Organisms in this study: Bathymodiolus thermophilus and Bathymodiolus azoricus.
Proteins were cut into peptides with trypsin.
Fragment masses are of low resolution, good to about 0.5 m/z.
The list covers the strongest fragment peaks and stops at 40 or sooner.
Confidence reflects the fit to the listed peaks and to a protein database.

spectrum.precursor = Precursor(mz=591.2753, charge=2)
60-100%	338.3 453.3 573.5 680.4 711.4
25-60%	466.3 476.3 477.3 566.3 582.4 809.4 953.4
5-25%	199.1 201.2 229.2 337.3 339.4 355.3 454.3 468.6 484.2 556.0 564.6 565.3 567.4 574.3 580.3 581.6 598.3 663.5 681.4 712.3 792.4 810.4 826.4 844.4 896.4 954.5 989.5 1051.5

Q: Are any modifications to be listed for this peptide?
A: Nope.

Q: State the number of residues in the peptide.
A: It has 10 residues.

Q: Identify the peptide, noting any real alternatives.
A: EVGSENIDYR
Probability: 0.99
Alternative assignments: -

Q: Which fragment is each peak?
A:
201.2: a2
229.2: b2
338.3: y2
355.3: b4-H2O
453.3: y3
454.3: y3 isotope
477.3: y8^2+
484.2: b5-H2O
566.3: y4
567.4: y4 isotope
582.4: precursor-H2O^2+
598.3: b6-H2O
663.5: y5-NH3
680.4: y5
681.4: y5 isotope
711.4: b7-H2O
792.4: y6-NH3
809.4: y6
810.4: y6 isotope
826.4: b8-H2O
844.4: b8
896.4: y7
953.4: y8
954.5: y8 isotope
989.5: b9-H2O

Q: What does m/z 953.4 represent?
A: m/z 953.4 is assigned as y8, that is, the last 8 residues (GSENIDYR), charge 1+.

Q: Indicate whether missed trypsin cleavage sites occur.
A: Zero missed sites.